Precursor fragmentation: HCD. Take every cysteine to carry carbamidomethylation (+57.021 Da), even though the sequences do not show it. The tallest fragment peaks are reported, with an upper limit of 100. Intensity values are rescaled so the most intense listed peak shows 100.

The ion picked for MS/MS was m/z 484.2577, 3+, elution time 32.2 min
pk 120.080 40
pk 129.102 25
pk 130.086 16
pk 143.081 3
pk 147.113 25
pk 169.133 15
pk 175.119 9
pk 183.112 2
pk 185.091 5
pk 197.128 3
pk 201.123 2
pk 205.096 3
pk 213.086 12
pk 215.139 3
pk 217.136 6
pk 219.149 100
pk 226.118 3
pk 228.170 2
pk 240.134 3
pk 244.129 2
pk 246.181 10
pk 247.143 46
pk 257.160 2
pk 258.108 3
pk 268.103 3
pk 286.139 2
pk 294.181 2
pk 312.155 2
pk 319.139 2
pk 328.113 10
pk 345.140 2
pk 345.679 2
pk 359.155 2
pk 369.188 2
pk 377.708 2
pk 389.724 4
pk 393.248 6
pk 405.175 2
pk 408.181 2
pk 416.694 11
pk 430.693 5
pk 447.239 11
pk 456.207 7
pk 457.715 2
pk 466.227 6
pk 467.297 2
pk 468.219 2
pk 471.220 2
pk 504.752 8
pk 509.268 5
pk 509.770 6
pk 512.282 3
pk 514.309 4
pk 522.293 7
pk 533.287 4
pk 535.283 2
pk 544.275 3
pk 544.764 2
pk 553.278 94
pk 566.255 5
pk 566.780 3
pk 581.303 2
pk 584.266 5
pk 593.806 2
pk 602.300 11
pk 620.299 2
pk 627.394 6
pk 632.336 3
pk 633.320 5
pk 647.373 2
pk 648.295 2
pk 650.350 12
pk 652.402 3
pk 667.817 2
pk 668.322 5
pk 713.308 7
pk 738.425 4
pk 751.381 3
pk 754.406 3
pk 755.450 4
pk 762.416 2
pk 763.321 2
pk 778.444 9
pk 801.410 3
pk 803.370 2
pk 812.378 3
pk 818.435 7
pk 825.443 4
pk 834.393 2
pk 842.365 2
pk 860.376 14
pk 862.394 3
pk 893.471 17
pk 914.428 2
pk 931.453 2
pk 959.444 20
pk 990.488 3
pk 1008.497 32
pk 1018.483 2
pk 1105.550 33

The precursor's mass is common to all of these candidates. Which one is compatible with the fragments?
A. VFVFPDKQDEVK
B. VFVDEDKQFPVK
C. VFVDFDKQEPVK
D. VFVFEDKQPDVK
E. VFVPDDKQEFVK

Choice E (VFVPDDKQEFVK).

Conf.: very high, 99%
Marked peaks: 147.113 [y1]; 246.181 [y2]; 393.248 [y3]; 197.128 [y3^2+]; 522.293 [y4]; 650.350 [y5]; 778.444 [y6]; 389.724 [y6^2+]; 893.471 [y7]; 447.239 [y7^2+]; 1008.497 [y8]; 504.752 [y8^2+]; 1105.550 [y9]; 553.278 [y9^2+]; 369.188 [y9^3+]; 247.143 [b2]; 801.410 [b7]; 129.102 [y1-18]; 130.086 [y1-17]; 228.170 [y2-18]; 632.336 [y5-18]; 633.320 [y5-17]; 990.488 [y8-18]; 544.275 [y9-18^2+]; 544.764 [y9-17^2+]; 593.806 [y10-18^2+]; 219.149 [a2]; 185.091 [int(PD-28)]; 213.086 [int(PD)]; 244.129 [int(DK)]; 257.160 [int(KQ)]; 258.108 [int(QE)]; 312.155 [int(VPD)]; 328.113 [int(PDD)]; 359.155 [int(DDK)]; 405.175 [int(QEF)]; 456.207 [int(PDDK)]; 584.266 [int(PDDKQ)]; 713.308 [int(PDDKQE)]; 120.080 [imm(F)]